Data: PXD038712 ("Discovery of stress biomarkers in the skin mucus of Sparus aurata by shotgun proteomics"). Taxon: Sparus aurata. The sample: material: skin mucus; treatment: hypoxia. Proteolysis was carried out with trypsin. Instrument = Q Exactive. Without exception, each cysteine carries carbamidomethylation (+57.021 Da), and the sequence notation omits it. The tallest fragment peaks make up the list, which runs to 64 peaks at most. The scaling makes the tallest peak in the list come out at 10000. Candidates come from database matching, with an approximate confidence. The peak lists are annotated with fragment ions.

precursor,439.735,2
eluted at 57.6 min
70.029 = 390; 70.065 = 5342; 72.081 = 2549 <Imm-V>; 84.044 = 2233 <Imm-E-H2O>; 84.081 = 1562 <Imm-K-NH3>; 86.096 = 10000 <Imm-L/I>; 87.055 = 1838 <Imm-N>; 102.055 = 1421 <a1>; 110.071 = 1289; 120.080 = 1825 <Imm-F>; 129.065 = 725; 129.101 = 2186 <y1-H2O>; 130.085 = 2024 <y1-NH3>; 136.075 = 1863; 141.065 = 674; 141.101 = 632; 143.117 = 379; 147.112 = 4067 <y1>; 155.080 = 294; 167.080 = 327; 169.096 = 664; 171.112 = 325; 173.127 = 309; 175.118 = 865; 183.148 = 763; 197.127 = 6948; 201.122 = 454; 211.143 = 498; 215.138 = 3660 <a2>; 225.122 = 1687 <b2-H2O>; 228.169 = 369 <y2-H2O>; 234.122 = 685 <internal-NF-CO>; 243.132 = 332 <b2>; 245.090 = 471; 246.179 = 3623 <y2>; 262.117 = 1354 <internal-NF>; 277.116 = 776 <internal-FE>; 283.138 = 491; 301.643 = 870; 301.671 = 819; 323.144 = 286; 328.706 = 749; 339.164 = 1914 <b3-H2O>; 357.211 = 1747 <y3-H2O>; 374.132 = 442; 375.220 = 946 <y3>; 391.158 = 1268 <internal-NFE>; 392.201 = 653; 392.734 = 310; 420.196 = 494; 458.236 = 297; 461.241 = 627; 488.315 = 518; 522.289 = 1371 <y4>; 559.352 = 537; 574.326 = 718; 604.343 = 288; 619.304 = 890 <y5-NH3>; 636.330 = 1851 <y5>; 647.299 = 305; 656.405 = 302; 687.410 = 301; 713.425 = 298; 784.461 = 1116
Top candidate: ELNFEVK (secure, 99%)
Formula: C40H63N9O13; Monoisotopic mass: 877.4545 Da; Bonds covered: 5 of 6; Source protein: Caspase-6 (CASP6, A0A671WSW7); Protein positions: 104-110
Another precursor seems to contribute: YGPALSIR, 2+, precursor 438.75. Ions: y1 = 175.118, y4 = 488.315, y5 = 559.352, y6 = 656.405, y7 = 713.425